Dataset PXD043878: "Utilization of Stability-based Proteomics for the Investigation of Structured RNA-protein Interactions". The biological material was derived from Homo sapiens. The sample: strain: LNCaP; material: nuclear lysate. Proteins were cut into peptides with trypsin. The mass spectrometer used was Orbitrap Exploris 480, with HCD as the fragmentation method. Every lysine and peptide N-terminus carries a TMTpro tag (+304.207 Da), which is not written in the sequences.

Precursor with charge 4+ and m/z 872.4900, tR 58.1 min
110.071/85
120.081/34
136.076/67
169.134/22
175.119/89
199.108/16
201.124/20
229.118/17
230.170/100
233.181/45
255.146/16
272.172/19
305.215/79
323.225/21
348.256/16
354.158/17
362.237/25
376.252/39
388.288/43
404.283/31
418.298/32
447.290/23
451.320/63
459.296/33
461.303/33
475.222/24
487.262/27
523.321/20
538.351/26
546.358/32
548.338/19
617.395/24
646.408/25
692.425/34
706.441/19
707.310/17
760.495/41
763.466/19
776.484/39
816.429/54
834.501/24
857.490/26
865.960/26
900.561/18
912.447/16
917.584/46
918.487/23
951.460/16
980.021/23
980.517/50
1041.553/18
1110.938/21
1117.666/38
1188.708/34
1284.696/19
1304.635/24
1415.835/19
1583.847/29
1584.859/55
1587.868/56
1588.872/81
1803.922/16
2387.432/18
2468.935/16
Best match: AAVAGEDGRMIAGQVLDINLAAEPKVNR (strong)
Bonds covered: 13 of 27
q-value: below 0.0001
From protein: Heterogeneous nuclear ribonucleoproteins C1/C2 (HNRNPC, P07910)
Residues whose order the peaks leave open: G5-D7, G8-Q14, L16-D17, N19-L20, A22-E23, P24-N27
Marked peaks:
- 175.12: y1
- 917.58: y5
- 459.30: y5^2
- 1117.67: y7
- 1188.71: y8
- 1415.84: y10
- 376.25: b1
- 447.29: b2
- 546.36: b3
- 617.40: b4
- 918.49: b7
- 816.43: b14^2
- 865.96: b15^2
- 980.02: b17^2
- 900.56: y5-NH3
- 348.26: a1
- 305.22: tag ion
- 980.52: b17^2+i